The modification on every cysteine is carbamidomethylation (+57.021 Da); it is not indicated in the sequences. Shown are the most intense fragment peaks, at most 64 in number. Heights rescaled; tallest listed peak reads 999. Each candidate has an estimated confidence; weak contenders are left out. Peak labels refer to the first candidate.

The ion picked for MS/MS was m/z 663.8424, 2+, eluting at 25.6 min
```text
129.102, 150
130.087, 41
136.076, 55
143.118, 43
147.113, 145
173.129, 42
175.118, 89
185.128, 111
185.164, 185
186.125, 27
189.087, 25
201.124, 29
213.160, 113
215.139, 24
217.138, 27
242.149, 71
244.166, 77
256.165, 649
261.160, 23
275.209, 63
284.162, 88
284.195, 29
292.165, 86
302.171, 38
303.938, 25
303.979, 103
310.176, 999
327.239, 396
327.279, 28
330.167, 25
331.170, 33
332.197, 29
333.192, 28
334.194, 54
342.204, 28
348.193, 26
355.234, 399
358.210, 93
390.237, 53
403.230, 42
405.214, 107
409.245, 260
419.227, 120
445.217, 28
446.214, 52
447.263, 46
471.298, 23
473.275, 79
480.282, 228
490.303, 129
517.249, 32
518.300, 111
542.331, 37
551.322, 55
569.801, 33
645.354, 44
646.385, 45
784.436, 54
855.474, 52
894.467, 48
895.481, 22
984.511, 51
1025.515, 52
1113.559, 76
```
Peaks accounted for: 147.113 -> y1 +K; 275.209 -> y2 +K; 390.237 -> y3 +N(deam); 894.467 -> y7; 1025.515 -> y8 +M; 569.801 -> y9(2+) +L; 189.087 -> b2 +TS; 302.171 -> b3 +L; 129.102 -> y1-18; 130.087 -> y1-17; 284.162 -> b3-18; 136.076 -> imm Y
Peptide candidates:
1. TSLMNQYVN(deam)KK: moderate, 75%
2. TSLMN(deam)QYVNKK: very low, 5%
Neutral mass: 1325.670 Da

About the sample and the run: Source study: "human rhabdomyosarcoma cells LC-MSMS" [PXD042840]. The sample was obtained from Homo sapiens. Recorded for this sample: strain: RD cell line; EV-A71 strain H; material: cells; medium: DMEM with 2% FBS; treatment: EV-A71 infection + Pien Tze Huang; dose: 20 µg/mL Pien Tze Huang; MOI 0.01; time: 24 h. Protease: trypsin. Which instrument and fragmentation? Q Exactive HF and HCD.